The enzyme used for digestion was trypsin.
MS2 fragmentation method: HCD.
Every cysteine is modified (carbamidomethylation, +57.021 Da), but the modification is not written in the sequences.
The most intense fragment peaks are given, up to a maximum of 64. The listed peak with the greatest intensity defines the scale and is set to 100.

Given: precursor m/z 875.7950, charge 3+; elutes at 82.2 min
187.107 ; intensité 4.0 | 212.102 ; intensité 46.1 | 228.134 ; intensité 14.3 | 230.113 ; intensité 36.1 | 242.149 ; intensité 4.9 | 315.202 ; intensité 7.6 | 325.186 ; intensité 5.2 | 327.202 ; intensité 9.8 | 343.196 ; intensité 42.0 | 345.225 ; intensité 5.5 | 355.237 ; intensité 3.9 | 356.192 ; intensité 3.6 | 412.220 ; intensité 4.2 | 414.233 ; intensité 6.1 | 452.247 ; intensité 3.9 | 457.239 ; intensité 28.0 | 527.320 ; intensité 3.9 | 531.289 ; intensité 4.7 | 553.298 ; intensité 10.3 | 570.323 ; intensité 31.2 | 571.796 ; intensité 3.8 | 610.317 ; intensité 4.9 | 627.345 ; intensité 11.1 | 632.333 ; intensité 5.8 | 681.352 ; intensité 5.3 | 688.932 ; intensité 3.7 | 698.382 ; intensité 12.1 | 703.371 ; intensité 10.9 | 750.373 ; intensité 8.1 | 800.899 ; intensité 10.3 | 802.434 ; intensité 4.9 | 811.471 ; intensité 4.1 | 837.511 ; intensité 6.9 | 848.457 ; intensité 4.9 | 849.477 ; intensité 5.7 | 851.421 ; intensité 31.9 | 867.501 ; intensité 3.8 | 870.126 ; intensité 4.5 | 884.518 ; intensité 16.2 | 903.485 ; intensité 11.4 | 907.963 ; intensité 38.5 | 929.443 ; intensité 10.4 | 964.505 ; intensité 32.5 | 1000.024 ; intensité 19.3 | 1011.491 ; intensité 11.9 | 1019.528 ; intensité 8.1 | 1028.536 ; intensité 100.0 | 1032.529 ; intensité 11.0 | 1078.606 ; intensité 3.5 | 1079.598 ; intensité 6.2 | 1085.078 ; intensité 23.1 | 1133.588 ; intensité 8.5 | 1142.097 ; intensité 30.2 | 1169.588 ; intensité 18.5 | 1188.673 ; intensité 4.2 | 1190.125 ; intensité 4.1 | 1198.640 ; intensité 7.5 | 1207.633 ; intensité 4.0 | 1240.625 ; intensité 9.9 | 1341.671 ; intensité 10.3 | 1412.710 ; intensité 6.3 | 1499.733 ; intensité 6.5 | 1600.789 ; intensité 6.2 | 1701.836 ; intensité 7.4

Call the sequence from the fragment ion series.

The precursor appears at m/z 875.7950 with charge 3+; its neutral mass is 2624.363 Da.

y ladder, read from the C-terminal end, beginning with water plus a proton (19.018):
y? 345.225: +326.207 = residues left unassigned
y? 531.289: +186.064 = perhaps W, or A + D, or E + G (order unknown)
y? 632.333: +101.044 = T
y? 703.371: +71.038 = A
y? 802.434: +99.063 = V
y? 903.485: +101.051 = T
y? 1032.529: +129.044 = E
y? 1169.588: +137.059 = H
y? 1240.625: +71.037 = A
y? 1341.671: +101.046 = T
y? 1412.710: +71.039 = A
y? 1499.733: +87.023 = S
y? 1600.789: +101.056 = T
y? 1701.836: +101.047 = T
Mass difference, last y ion to MH+: 923.53 = residues left unassigned

Starting from a proton (1.007), the b series reads from the N-terminus:
b2 230.113: +229.106 = perhaps Q + T (order unknown)
b3 343.196: +113.083 = L/I
b4 457.239: +114.043 = N
b5 570.323: +113.084 = L/I
b6 627.345: +57.022 = G
b7 698.382: +71.037 = A
b8 811.471: +113.089 = L/I

b 811.471 plus y 1701.836 differs from the neutral mass plus two protons by 113.07 = L/I

What the steps support is [229.106]LNLGALLTTSATAHETVAT[186.064][326.207]; they leave the rest open. Mass does not tell L from I, so L stands for either.

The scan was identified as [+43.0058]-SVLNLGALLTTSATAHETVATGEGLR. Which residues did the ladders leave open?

229.106 Da is [+43.0058]-SV, whose residues add up to 229.106.
186.064 Da is GE, whose residues add up to 186.064.
326.207 Da is GLR, whose residues add up to 326.207.
Calculated mass 2624.377 Da; observed 2624.363 Da.

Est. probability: 0.99
Matched peaks: 212.102 -> b2-H2O; 228.134 -> int. LN; 230.113 -> b2; 242.149 -> int. LGA; 315.202 -> a3; 325.186 -> b3-H2O; 327.202 -> int. VLN; 343.196 -> b3; 345.225 -> y3; 356.192 -> int. NLGA; 452.247 -> y9^2; 457.239 -> b4; 531.289 -> y5; 553.298 -> b5-NH3; 570.323 -> b5; 610.317 -> b6-NH3; 627.345 -> b6; 632.333 -> y6; 681.352 -> b7-NH3; 698.382 -> b7; 703.371 -> y7; 750.373 -> y15^2; 800.899 -> y16^2; 802.434 -> y8; 811.471 -> b8; 851.421 -> y17^2; 870.126 -> precursor-NH3^3; 903.485 -> y9; 907.963 -> y18^2; 964.505 -> y19^2; 1000.024 -> y20^2; 1019.528 -> y21-H2O^2; 1028.536 -> y21^2; 1032.529 -> y10; 1085.078 -> y22^2; 1133.588 -> y23-NH3^2; 1142.097 -> y23^2; 1169.588 -> y11; 1190.125 -> y24-NH3^2; 1198.640 -> y24^2; 1240.625 -> y12; 1341.671 -> y13; 1412.710 -> y14; 1499.733 -> y15; 1600.789 -> y16; 1701.836 -> y17